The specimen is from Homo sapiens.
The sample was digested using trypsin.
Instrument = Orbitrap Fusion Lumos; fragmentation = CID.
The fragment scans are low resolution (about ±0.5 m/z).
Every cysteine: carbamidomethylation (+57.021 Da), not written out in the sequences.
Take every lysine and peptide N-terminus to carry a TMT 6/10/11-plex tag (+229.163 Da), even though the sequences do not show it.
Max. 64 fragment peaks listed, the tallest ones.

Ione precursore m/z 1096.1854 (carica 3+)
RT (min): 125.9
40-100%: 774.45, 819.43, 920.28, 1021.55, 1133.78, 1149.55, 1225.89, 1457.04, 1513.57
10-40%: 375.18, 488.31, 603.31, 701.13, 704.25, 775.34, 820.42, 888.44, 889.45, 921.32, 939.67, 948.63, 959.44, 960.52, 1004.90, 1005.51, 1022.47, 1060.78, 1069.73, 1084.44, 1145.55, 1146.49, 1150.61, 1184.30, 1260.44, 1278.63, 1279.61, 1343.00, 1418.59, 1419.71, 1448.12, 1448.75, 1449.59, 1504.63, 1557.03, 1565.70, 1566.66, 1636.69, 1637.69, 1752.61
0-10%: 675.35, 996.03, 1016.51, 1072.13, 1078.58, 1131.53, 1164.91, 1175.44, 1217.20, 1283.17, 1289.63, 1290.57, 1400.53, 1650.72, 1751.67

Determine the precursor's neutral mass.
Take the m/z, subtract 1.00728, multiply what remains by 3, and you get 3285.534 Da.

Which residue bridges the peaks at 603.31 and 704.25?
The residue matching the gap of 100.94 is threonine (T), residue mass 101.05.

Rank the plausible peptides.
TTQDVNAGEGSEFADSGIEGATTDTDLLSR
Assignment confidence: 99%

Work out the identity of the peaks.
375.18: y3, 488.31: y4, 603.31: y5, 704.25: y6, 819.43: y7, 1021.55: y9, 1149.55: y11, 1278.63: y12, 1448.75: y14, 1650.72: y16, 1164.91: y23++, 675.35: b4, 774.45: b5, 888.44: b6, 959.44: b7, 1016.51: b8, 1145.55: b9, 1289.63: b11, 1418.59: b12, 1565.70: b13, 1636.69: b14, 1751.67: b15, 948.63: b17++, 1004.90: b18++, 1069.73: b19++, 1133.78: b21++, 1184.30: b22++, 1343.00: b25++, 1457.04: b27++, 1513.57: b28++, 1557.03: b29++, 1131.53: y11-H2O, 996.03: b18-H2O++, 1283.17: b24-H2O++, 920.28: b16++ or y8, 1400.53: b12-H2O or b26++, 775.34: b5 M+1, 820.42: y7 M+1, 889.45: b6 M+1, 960.52: b7 M+1, 1022.47: y9 M+1, 1146.49: b9 M+1, 1150.61: y11 M+1, 1279.61: y12 M+1, 1419.71: b12 M+1, 1449.59: y14 M+1, 1566.66: b13 M+1, 1637.69: b14 M+1, 1752.61: b15 M+1